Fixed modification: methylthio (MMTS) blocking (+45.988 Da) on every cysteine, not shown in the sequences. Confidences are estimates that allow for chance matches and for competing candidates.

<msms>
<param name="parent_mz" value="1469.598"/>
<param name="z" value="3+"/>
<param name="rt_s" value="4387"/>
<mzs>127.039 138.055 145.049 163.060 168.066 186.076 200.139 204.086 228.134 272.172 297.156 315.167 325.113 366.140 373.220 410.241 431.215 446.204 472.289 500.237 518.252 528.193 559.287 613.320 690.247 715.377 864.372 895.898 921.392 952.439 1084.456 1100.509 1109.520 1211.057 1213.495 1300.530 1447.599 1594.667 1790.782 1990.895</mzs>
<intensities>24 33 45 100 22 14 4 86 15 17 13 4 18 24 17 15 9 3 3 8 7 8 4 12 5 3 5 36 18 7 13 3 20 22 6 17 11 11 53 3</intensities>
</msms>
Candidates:
* N(HexNAc2Hex11)LSIPVFFSEYGCNEVTPR: 90%
Chemical formula: C181H284N26O95S2; Organism: Saccharomyces cerevisiae; Observed mass: 4405.772 Da; Stretches of unproven order: N1-L2, P5-V6, N14-E15, P18-R19
Matched peaks:
y2	272.172
y3	373.220
y4	472.289
y6	715.377
y7	864.372
y8	921.392
y9	1084.456
y10	1213.495
y11	1300.530
y12	1447.599
y13	1594.667
y15	1790.782
y15²⁺	895.898
y16²⁺	952.439
y17	1990.895
b2	228.134
b3	315.167
b3-H2O	297.156
b4-H2O	410.241
a2	200.139
HexNAc fragment	138.055
HexNAc-2H2O	168.066
HexNAc-H2O	186.076
HexNAc	204.086
HexHexNAc	366.140
Hex2HexNAc	528.193
Y0²⁺	1109.520
Y1²⁺	1211.057

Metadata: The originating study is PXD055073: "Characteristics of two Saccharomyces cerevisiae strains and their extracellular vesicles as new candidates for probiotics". The sample material stems from Saccharomyces cerevisiae. Experimental condition: material: extracellular vesicles. Enzyme used for proteolysis: trypsin. MS instrument: Q Exactive.